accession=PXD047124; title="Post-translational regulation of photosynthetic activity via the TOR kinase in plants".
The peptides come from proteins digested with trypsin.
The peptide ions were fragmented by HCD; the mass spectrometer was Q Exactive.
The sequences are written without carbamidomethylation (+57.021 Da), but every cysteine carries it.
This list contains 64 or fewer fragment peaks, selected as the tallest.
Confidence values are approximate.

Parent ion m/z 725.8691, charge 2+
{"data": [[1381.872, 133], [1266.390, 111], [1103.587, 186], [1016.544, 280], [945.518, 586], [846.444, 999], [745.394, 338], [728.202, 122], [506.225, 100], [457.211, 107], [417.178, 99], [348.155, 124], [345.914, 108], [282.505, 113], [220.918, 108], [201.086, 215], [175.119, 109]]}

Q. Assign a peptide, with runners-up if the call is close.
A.
* AEFSAVTGNTGAVAR - 0.99

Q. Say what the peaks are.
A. y1 175.12, b2 201.09, b3 348.16, b4-18 417.18, b5 506.23, y8 745.39, y9 846.44, y10 945.52, y11 1016.54, y12 1103.59

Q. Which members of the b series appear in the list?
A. b2, b3 and b5.

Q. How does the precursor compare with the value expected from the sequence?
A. The m/z should be 725.8679 in theory, so the error is +1.7 ppm.